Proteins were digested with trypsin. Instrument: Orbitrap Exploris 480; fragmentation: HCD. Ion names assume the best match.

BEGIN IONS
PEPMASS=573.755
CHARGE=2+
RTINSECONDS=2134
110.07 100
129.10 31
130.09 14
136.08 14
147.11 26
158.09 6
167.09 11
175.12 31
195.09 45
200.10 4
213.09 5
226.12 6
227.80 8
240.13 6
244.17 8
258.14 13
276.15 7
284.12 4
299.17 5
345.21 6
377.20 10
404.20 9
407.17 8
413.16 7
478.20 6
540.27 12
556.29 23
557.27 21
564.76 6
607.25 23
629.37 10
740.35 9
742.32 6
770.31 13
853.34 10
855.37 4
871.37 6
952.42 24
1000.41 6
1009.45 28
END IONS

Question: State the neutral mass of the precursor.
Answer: 1145.495 Da, from (m/z − 1.00728) × 2.

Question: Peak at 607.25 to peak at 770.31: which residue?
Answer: A gap of 163.06 fits tyrosine (Y), residue mass 163.06.

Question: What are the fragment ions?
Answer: 147.11 -> y1, 276.15 -> y2, 377.20 -> y3, 540.27 -> y4, 740.35 -> y6, 855.37 -> y7, 952.42 -> y8, 1009.45 -> y9, 195.09 -> b2, 407.17 -> b4, 478.20 -> b5, 607.25 -> b6, 770.31 -> b7, 1000.41 -> b9, 129.10 -> y1-18, 130.09 -> y1-17, 258.14 -> y2-18, 853.34 -> b8-18, 167.09 -> a2, 742.32 -> a7, 564.76 -> prec-18^2+, 213.09 -> internal-PD, 284.12 -> internal-PDA, 413.16 -> internal-PDAE, 110.07 -> imm H, 136.08 -> imm Y

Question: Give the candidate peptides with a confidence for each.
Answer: HGPDAEYTEK [99%]

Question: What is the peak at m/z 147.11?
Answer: m/z: 147.11 | Ion: y1 | Description: the last residue (K), charge 1+

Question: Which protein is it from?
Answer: Ephrin type-B receptor 3 (Ephb3, P54754), residues 582 to 591.